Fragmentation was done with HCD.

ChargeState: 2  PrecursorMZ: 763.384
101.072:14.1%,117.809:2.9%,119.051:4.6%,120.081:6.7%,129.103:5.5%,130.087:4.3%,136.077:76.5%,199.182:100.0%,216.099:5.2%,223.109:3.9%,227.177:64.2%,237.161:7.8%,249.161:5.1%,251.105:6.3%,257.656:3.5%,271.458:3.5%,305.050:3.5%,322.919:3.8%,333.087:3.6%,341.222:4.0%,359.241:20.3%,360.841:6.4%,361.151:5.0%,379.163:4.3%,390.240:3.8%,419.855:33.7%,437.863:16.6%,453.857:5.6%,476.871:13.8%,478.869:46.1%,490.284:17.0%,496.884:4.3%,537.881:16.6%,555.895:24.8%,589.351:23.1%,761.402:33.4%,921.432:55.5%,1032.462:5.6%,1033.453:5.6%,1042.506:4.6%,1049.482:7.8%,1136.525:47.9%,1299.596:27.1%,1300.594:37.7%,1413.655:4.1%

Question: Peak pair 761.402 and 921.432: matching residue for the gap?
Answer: A residue mass of 160.031, that of cysteine (C) with carbamidomethylation, matches the observed gap of 160.030.

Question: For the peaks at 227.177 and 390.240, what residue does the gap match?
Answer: The gap comes to 163.063. The residue that fits is tyrosine (Y), residue mass 163.063.

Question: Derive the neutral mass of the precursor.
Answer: Taking the proton mass 1.00728 off the m/z and then multiplying by 2 gives 1524.753 Da.

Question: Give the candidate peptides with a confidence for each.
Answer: ILYSQC(cam)GDVMRAL - 99%

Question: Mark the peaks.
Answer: 101.072 [immonium Q], 136.077 [immonium Y], 199.182 [a2], 216.099 [SQ internal], 223.109 [YS-CO internal], 227.177 [b2], 251.105 [YS internal], 333.087 [C(cam)GD internal], 359.241 [y3], 361.151 [YSQ-H2O internal], 379.163 [YSQ internal], 390.240 [b3], 490.284 [y4], 589.351 [y5], 761.402 [y7], 921.432 [y8], 1032.462 [y9-NH3], 1136.525 [y10], 1299.596 [y11], 1300.594 [y11 isotope]